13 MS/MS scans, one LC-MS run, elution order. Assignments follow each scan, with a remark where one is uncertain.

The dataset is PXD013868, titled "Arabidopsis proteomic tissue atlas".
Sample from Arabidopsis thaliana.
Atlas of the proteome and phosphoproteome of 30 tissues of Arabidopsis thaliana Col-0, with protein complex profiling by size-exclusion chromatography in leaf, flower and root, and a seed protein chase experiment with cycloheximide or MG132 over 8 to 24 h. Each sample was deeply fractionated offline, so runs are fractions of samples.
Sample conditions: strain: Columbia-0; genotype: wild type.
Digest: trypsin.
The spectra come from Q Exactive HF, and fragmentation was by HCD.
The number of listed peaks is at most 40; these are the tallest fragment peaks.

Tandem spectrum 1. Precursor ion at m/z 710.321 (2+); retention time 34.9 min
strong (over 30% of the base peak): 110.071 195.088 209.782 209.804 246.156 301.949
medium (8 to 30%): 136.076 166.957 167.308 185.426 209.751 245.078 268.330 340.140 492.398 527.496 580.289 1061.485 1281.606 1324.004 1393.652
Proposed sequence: HGYTNDELQDAR via the M+1 peak
Est. probability: 0.85
Not ruled out: another sequence or form (0.15)
Intensity explained: 43%
Backbone bonds with an ion: 3 of 11
Taxon: Arabidopsis thaliana
Assigned peaks: imm. H at 110.071, imm. Y at 136.076, b2 at 195.088, int DE at 245.078, y2 at 246.156, b3-H2O at 340.140, y9 at 1061.485

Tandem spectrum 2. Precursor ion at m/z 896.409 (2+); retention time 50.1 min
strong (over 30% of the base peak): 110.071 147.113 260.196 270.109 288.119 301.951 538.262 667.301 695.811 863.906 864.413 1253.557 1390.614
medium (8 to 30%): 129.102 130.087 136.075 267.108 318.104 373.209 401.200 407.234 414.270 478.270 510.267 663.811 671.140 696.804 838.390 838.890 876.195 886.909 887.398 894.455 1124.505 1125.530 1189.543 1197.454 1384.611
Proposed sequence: DTAIHEDDSETVAM[+15.9949]IK via the M+1 peak
Est. probability: 0.99
Intensity explained: 87%
Backbone bonds with an ion: 10 of 15
Assigned peaks: imm. H at 110.071, y1-H2O at 129.102, y1-NH3 at 130.087, y1 at 147.113, y2 at 260.196, int HE at 267.108, b3-H2O at 270.109, b3 at 288.119, a4 at 373.209, b4 at 401.200, y3 at 407.234, y4-CH4SO at 414.270, y4 at 478.270, a5 at 510.267, b5 at 538.262, y12-CH4SO++ at 663.811, b6 at 667.301, y12++ at 695.811, y15++ at 838.390, y15++ isotope at 838.890, prec-CH4SO++ at 863.906, prec-CH4SO++ isotope at 864.413, prec-H2O++ at 886.909, prec-NH3++ at 887.398, y8 at 894.455, y10 at 1124.505, y11 at 1253.557, y12 at 1390.614

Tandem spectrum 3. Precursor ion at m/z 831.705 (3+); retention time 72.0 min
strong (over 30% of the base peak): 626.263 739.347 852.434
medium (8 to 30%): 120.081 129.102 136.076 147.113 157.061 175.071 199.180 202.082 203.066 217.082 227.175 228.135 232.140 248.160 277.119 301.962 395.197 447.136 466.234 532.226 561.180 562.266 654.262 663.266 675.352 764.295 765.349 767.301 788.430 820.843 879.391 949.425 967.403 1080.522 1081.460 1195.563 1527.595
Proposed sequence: SDPTDHNSINSEDDLLLC[+57.0215]AM[+15.9949]TK via the M+1 peak
Est. probability: 0.99
Intensity explained: 78%
Backbone bonds with an ion: 13 of 21
Assigned peaks: y1-H2O at 129.102, y1 at 147.113, a2 at 175.071, int LL-CO at 199.180, int NS at 202.082, b2 at 203.066, int TD at 217.082, int LL at 227.175, int IN at 228.135, y2 at 248.160, y3 at 395.197, int SEDD at 447.136, y4 at 466.234, b10-H2O++ at 532.226, y5-CH4SO at 562.266, y5 at 626.263, y6-CH4SO at 675.352, y6 at 739.347, b14++ at 764.295, b7 at 767.301, y7-CH4SO at 788.430, b15++ at 820.843, y7 at 852.434, b9 at 967.403, b10 at 1081.460, y10 at 1195.563, b14 at 1527.595

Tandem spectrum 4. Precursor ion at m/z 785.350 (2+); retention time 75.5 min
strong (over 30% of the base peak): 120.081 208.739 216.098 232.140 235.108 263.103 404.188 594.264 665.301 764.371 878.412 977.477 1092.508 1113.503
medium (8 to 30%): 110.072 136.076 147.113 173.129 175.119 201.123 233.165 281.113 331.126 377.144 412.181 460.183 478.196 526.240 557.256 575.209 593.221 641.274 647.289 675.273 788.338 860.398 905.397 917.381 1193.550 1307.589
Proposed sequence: LN[+0.9840]GGNPVEFDGYMR
Est. probability: 0.85
Not ruled out: another sequence or form (0.15)
Intensity explained: 21%
Backbone bonds with an ion: 6 of 13
Assigned peaks: imm. F at 120.081, imm. Y at 136.076, y1 at 175.119, a2 at 201.123, y4 at 526.240, y9++ at 557.256, y5 at 641.274, y6 at 788.338, y7 at 917.381, y9 at 1113.503

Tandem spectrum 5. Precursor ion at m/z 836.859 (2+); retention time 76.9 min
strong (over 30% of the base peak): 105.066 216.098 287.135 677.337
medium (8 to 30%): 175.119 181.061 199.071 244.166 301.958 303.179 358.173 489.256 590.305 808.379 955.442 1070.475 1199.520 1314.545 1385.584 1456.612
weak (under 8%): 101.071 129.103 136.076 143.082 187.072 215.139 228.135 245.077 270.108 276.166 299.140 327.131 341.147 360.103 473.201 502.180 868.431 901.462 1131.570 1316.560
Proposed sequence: SQAADEDFMSTWQR via the M+1 peak
Est. probability: 0.99
Intensity explained: 78%
Backbone bonds with an ion: 12 of 13
Assigned peaks: imm. Q at 101.071, int AA at 143.082, y1 at 175.119, int AD at 187.072, b2-NH3 at 199.071, b2 at 216.098, int DE at 245.077, b3-NH3 at 270.108, b3 at 287.135, y2 at 303.179, b4-NH3 at 341.147, b4 at 358.173, int DED at 360.103, b5 at 473.201, y3 at 489.256, y4 at 590.305, y5 at 677.337, y6 at 808.379, y7 at 955.442, y8 at 1070.475, y9 at 1199.520, y10 at 1314.545, y11 at 1385.584, y12 at 1456.612

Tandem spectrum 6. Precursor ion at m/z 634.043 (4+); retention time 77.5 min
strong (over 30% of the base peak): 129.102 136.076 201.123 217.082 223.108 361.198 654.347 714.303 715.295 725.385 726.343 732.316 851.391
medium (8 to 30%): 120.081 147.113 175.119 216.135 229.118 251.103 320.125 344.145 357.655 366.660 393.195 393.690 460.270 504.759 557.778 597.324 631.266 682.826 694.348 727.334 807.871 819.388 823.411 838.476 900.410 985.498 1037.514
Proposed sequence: SKEDGNTVSYSSYEM[+15.9949]LAGHVWR via the M+1 peak
Est. probability: 0.99
Intensity explained: 75%
Backbone bonds with an ion: 16 of 21
Assigned peaks: imm. Y at 136.076, y1 at 175.119, int TV at 201.123, b2 at 216.135, int SY-CO at 223.108, int SY at 251.103, b7-H2O++ at 357.655, y2 at 361.198, b7++ at 366.660, y3 at 460.270, y9++ at 557.778, y4 at 597.324, b6 at 631.266, y5 at 654.347, y11++ at 682.826, b7-H2O at 714.303, b7-NH3 at 715.295, y6 at 725.385, y12++ at 726.343, b7 at 732.316, y13++ at 807.871, y14-CH4SO++ at 819.388, y7 at 838.476, y14++ at 851.391, b9-H2O at 900.410, y8 at 985.498

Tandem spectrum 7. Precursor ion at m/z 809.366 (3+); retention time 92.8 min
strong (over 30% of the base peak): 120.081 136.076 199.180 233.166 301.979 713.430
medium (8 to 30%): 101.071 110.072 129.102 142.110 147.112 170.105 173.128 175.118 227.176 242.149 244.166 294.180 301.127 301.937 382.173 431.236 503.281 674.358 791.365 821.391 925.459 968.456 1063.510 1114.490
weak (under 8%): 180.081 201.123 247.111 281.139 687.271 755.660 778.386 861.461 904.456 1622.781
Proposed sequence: LLQGC[+57.0215]TETYEN[+0.9840]FFM[+15.9949]GSVHFK via the M+1 peak
Est. probability: 0.60
Not ruled out: LLQ[+0.9840]GC[+57.0215]TETYENFFM[+15.9949]GSVHFK via the M+1 peak (0.20); LLQGC[+57.0215]TETYENFFM[+15.9949]GSVHFK via the M+2 peak (0.05)
Assigned peaks for the leading candidate: imm. Q at 101.071, imm. H at 110.072, imm. F at 120.081, y1-H2O at 129.102, imm. Y at 136.076, y1 at 147.112, a2 at 199.180, b2 at 227.176, int LQ at 242.149, y2 at 294.180, y3 at 431.236, y6 at 674.358, y7 at 821.391, y8 at 968.456

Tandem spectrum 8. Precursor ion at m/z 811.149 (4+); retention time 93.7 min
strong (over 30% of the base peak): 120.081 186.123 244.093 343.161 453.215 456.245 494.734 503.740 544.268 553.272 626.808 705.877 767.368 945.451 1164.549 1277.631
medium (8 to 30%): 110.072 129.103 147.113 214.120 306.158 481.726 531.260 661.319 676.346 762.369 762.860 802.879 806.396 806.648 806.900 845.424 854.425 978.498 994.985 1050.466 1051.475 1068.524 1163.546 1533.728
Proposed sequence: RQAEGPEHTVFVGDLAPDVTDHMLTETFK via the M+1 peak
Est. probability: 0.90
Intensity explained: 55%
Backbone bonds with an ion: 9 of 28
Assigned peaks: imm. H at 110.072, imm. F at 120.081, y1-H2O at 129.103, y1 at 147.113, b8++ at 453.215, b9-H2O++ at 494.734, b9++ at 503.740, b10-H2O++ at 544.268, b10++ at 553.272, b11++ at 626.808, b12++ at 676.346, b14++ at 762.369, y13++ at 767.368, y14++ at 802.879, prec-H2O++++ at 806.396, prec-NH3++++ at 806.648, prec-NH3++++ isotope at 806.900, b16-H2O++ at 845.424, b16++ at 854.425, y17++ at 945.451, y18++ at 994.985, y19++ at 1068.524, y13 at 1533.728

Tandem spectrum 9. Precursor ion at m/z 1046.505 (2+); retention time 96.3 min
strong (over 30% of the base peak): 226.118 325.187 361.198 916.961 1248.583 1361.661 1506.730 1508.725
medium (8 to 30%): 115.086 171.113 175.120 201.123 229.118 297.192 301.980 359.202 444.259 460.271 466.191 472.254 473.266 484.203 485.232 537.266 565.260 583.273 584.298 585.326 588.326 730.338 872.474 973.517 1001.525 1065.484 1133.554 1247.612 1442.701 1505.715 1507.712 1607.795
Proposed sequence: EEPQVFIDC[+57.0215]TGNLQVWR via the M+1 peak
Est. probability: 0.99
Intensity explained: 71%
Backbone bonds with an ion: 12 of 16
Assigned peaks: y1 at 175.120, int ID-CO at 201.123, int PQ at 226.118, int ID at 229.118, int PQV at 325.187, y2 at 361.198, y3 at 460.271, b4-H2O at 466.191, int PQVF at 472.254, b4 at 484.203, b5-H2O at 565.260, b5 at 583.273, y4 at 588.326, b6 at 730.338, y7 at 872.474, y15++ at 916.961, y8 at 973.517, y9 at 1133.554, y10 at 1248.583, y11 at 1361.661, y12 at 1508.725, y13 at 1607.795

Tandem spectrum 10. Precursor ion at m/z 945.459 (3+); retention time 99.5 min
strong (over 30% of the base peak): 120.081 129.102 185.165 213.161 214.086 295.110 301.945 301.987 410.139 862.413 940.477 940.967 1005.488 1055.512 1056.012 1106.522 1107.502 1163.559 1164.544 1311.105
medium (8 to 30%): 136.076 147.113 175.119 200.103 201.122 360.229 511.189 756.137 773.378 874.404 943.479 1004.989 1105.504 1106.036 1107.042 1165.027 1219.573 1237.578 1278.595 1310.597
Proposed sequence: VIFM[+15.9949]DTTEGVSSVIRPYWSEATGDR via the M+2 peak
Est. probability: 0.90
Intensity explained: 53%
Backbone bonds with an ion: 9 of 24
Assigned peaks: imm. F at 120.081, imm. Y at 136.076, y1 at 175.119, a2 at 185.165, b2 at 213.161, b3 at 360.229, int FM[+15.9949]D at 410.139, int FM[+15.9949]DT at 511.189, y15++ at 862.413, y17++ at 940.477, y18++ at 1004.989, y18++ isotope at 1005.488, y19++ at 1055.512, y19++ isotope at 1056.012, y20++ at 1106.036, y21++ at 1163.559, y23-CH4SO++ at 1278.595, y23++ at 1310.597, y23++ isotope at 1311.105

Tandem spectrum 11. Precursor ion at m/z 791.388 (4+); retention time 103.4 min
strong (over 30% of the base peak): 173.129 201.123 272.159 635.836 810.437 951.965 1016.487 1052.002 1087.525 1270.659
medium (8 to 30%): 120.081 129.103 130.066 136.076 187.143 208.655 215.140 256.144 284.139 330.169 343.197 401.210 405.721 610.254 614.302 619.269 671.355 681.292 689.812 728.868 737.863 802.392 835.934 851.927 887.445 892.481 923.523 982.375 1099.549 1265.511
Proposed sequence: GHENATAEN[+0.9840]GPWIITLDAPSYLPVMQHAK via the M+1 peak
Est. probability: 0.90
Intensity explained: 51%
Backbone bonds with an ion: 12 of 28
Assigned peaks: y1-H2O at 129.103, imm. Y at 136.076, int IT-CO at 187.143, y2-NH3 at 201.123, int IT at 215.140, int PW-CO at 256.144, int PW at 284.139, int TLD at 330.169, y7++ at 405.721, b6 at 610.254, y5 at 614.302, y11++ at 635.836, y12++ at 671.355, b7 at 681.292, b13++ at 689.812, y13++ at 728.868, y7 at 810.437, y15++ at 835.934, y16++ at 892.481, y8 at 923.523, b10 at 982.375, b12 at 1265.511, y11 at 1270.659

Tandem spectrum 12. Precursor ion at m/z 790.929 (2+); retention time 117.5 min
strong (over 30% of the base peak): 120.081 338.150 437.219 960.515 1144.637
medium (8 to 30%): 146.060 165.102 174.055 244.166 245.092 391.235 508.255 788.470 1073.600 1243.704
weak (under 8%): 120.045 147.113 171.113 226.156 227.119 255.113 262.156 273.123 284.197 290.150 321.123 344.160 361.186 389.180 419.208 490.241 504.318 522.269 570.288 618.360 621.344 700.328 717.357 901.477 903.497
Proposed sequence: FW[+3.9949]VALGDGINLFPK
Est. probability: 0.90
Intensity explained: 81%
Backbone bonds with an ion: 11 of 13
Assigned peaks: imm. F at 120.081, y1 at 147.113, int VA at 171.113, y2-H2O at 226.156, y2 at 244.166, int W[+3.9949]V-CO at 262.156, int VAL at 284.197, int W[+3.9949]V at 290.150, b2 at 338.150, int W[+3.9949]VA at 361.186, y3 at 391.235, b3-H2O at 419.208, b3 at 437.219, b4-H2O at 490.241, y4 at 504.318, b4 at 508.255, y5 at 618.360, b5 at 621.344, y7 at 788.470, y8 at 903.497, y9 at 960.515, y10 at 1073.600, y11 at 1144.637, y12 at 1243.704

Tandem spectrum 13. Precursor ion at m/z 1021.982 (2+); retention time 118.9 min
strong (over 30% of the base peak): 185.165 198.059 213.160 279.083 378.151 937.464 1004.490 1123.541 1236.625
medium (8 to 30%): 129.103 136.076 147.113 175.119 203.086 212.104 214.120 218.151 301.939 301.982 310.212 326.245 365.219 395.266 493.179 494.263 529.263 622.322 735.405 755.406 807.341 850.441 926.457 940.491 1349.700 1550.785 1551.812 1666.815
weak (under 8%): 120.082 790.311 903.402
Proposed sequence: M[+15.9949]MVDSNILWSDIQEFAK
Est. probability: 0.50
Not ruled out: MM[+15.9949]VDSNILWSDIQEFAK (0.50)
Assigned peaks for the leading candidate: imm. F at 120.082, y1-H2O at 129.103, y1 at 147.113, y2 at 218.151, b2 at 279.083, y3 at 365.219, b3 at 378.151, b4 at 493.179, y4 at 494.263, y5 at 622.322, y6 at 735.405, b7-NH3 at 790.311, b7 at 807.341, y7 at 850.441, b8-NH3 at 903.402, y8 at 937.464, y9 at 1123.541, y10 at 1236.625, y11 at 1349.700, y13 at 1550.785